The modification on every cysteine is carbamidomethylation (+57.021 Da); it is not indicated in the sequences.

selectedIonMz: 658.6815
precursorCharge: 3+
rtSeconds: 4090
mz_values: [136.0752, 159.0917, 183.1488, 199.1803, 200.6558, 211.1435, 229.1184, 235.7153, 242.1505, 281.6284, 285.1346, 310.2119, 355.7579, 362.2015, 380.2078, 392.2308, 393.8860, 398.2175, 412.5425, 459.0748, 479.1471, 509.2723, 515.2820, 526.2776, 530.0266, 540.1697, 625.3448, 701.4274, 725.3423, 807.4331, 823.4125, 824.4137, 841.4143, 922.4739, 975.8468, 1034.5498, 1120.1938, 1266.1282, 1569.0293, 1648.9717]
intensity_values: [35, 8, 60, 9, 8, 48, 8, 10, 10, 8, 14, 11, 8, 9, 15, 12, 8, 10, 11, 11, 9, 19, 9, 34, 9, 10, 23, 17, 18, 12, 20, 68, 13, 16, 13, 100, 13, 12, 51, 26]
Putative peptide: HFIQVESVPLVSEFSQK [99%]
Formula: C91H140N22O27
Precursor error: -1.6 ppm
Matched intensity: 62%
Stretches of unproven order: H1-F2, E6-S7, P9-L10, S12-E13, S15-K17
What each peak is: 1034.5498 [y(9)], 824.4137 [y(7)], 183.1488 [internal PL-CO], 211.1435 [internal PL], 526.2776 [b(4)], 625.3448 [b(5)], 823.4125 [b(7)-H2O], 509.2723 [y(4)], 725.3423 [y(6)], 922.4739 [b(8)-H2O], 380.2078 [b(3)-H2O], 285.1346 [b(2)], 841.4143 [b(7)], 310.2119 [internal VPL], 242.1505 [internal IQ], 398.2175 [b(3)], 362.2015 [y(3)], 229.1184 [internal VE]

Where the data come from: Sample origin: Schistosoma mansoni. Conditions of this sample: material: esophageal fragment of adult worm; time: adult, 45 days after mouse infection. Protease: trypsin. Instrument = Q Exactive HF.